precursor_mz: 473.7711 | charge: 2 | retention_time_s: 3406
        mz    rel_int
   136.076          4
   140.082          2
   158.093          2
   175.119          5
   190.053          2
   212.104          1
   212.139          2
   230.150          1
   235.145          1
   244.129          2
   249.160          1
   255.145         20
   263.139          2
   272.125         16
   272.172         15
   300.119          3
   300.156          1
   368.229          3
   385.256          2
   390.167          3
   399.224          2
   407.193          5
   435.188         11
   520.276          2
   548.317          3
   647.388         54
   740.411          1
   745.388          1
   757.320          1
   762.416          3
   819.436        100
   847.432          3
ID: (me2)-VGDVYIPR
Certainty: high
Not ruled out: none in contention
Mods: dimethylation on the N-terminus
Elemental formula: C44H71N11O12
Monoisotopic mass: 945.5284 Da
Precursor error: -0.8 ppm
Share of listed intensity explained: 90%
Stretches of unproven order: none
Peak assignments:
136.076  Imm-Y
158.093  y(1)-NH3
175.119  y(1)
235.145  internal VY-CO
255.145  y(2)-NH3
263.139  internal VY
272.125  internal GDV
272.172  y(2)
300.156  b(3)
368.229  y(3)-NH3
385.256  y(3)
399.224  b(4)
435.188  internal GDVY
548.317  y(4)
647.388  y(5)
745.388  y(6)-NH3
762.416  y(6)
819.436  y(7)

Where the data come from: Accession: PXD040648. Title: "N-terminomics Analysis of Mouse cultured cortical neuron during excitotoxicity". The sample was obtained from Mus musculus. RIPA lysates, acetone precipitation, reduction/alkylation, light/heavy formaldehyde dimethylation, 1:1 mixing, trypsin digestion, polyglycerol-aldehyde negative selection of N-terminal peptides (TAILS), SDB-RPS desalting, fractionation, LC-MS/MS on LTQ-Orbitrap. Conditions of this sample: strain: C57BL/6; material: primary cortical neurons (embryonic, 7 days in vitro); medium: neurobasal medium with B27; extract: N-terminal peptide enrichment (TAILS); fraction: fraction 1. Digestion: trypsin. Instrument used: LTQ Orbitrap. Fragmentation used: HCD.